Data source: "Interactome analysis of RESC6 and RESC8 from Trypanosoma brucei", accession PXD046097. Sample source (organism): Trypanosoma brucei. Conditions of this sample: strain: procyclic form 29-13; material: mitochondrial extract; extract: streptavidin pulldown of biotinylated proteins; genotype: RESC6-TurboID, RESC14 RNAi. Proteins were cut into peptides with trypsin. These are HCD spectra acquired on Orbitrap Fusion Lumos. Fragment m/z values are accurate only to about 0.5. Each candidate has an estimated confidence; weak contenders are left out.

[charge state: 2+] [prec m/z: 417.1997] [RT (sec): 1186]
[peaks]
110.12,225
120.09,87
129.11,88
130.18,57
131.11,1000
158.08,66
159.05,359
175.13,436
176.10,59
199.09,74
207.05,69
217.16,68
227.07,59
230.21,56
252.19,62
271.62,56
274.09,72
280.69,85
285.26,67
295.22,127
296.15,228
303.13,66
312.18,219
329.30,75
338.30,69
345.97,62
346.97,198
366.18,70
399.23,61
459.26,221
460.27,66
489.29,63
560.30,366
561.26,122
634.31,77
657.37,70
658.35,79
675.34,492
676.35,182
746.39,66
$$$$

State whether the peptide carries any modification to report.
None.

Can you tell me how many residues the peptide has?
Length: 7 residues.

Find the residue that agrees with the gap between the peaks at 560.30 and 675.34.
The gap amounts to 115.04; the matching residue is aspartate (D) at residue mass 115.03.

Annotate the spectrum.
{"y1": 175.13, "y2": 312.18, "y3": 459.26, "y4": 560.30, "y4(2+)": 280.69, "y5": 675.34, "y5(2+)": 338.30, "y6": 746.39, "b2": 159.05, "b3": 274.09, "y1-17": 158.08, "y2-17": 295.22, "y5-18": 657.37, "y5-17": 658.35, "a2": 131.11, "H immonium": 110.12, "F immonium": 120.09, "y3 M+1": 460.27, "y4 M+1": 561.26, "y5 M+1": 676.35}

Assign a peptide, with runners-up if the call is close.
SADTFHR, probability 0.99

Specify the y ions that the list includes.
y1, y2, y3, y4, y5 and y6.

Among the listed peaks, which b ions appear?
b2 and b3.

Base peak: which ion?
The m/z 131.11 peak is a2, meaning the first 2 residues (SA), charge 1+, minus CO.